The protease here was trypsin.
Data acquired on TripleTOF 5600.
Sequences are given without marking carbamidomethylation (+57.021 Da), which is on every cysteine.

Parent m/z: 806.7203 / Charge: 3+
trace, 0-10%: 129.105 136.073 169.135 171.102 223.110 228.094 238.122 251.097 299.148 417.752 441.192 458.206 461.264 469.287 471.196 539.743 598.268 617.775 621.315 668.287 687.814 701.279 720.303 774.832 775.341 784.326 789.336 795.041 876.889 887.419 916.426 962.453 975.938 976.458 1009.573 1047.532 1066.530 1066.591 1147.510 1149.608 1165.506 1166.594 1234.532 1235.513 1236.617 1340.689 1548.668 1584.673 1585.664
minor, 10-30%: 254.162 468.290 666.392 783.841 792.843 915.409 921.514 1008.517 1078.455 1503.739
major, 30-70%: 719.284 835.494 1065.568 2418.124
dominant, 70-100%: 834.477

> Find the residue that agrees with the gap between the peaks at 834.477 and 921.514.
The two peaks differ by 87.037; this matches serine (S), residue mass 87.032.

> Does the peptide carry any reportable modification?
Yes, this peptide has phosphorylation on S3.

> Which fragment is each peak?
468.290  y4
666.392  y6 +PT
834.477  y8 +PA
417.752  y8^2
921.514  y9 +S
461.264  y9^2
1065.568  y11 +GS
1166.594  y12 +T
1340.689  y14 +SS
1503.739  y15 +Y
254.162  b2 +RP
719.284  b6
915.409  b8 +PV
458.206  b8^2
1078.455  b9 +Y
539.743  b9^2
1165.506  b10 +S
1584.673  b15
792.843  b15^2
876.889  b17^2 +PA
975.938  b19^2 +PT
1149.608  y12-NH3
1236.617  y13-NH3
251.097  b4-NH3^2
621.315  b6-H3PO4
701.279  b6-H2O
1147.510  b10-H2O
1234.532  b11-H2O
1235.513  b11-NH3
617.775  b11-H2O^2
668.287  b12-H2O^2
783.841  b15-H2O^2
784.326  b15-NH3^2
887.419  a8
136.073  immonium Y
1585.664  b15+i

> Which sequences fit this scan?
{"RPS(+79.97)PSNPVYSSTGSSPAPTPPVR": "90%", "RPSPS(+79.97)NPVYSSTGSSPAPTPPVR": "5%"}
The fragments leave the site open.

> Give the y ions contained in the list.
y4, y6, y8, y9, y11, y12, y14 and y15.